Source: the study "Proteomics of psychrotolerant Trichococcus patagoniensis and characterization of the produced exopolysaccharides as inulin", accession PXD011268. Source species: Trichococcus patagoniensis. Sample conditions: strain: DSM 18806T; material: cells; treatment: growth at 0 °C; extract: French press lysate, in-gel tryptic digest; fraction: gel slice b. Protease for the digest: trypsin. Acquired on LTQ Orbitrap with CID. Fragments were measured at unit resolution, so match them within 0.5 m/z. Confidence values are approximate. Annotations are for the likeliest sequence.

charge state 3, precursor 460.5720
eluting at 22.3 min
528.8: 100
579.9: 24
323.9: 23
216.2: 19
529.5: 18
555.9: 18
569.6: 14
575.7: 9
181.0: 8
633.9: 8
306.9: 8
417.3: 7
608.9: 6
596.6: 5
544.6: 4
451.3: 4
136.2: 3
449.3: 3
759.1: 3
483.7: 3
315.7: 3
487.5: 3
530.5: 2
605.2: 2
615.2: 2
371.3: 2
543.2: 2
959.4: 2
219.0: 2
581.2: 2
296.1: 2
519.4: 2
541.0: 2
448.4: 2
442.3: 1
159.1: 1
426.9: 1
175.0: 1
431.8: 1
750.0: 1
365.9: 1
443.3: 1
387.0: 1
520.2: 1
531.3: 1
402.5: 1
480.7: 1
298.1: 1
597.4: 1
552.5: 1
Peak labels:
| m/z | ion |
|---|---|
| 315.7 | y5++ |
| 323.9 | b2 |
| 371.3 | y6-H2O++ |
| 528.8 | y9++ |
| 608.9 | y10++ |
Proposed sequence: YC(cam)PSIEDKIVR [firm]
Modified residues: carbamidomethylation on C2
Calculated monoisotopic mass: 1378.6915 Da
Precursor error: +1.9 ppm
Explained intensity: 40%
Backbone bonds with an ion: 3 of 10
Neutral mass: 1378.694 Da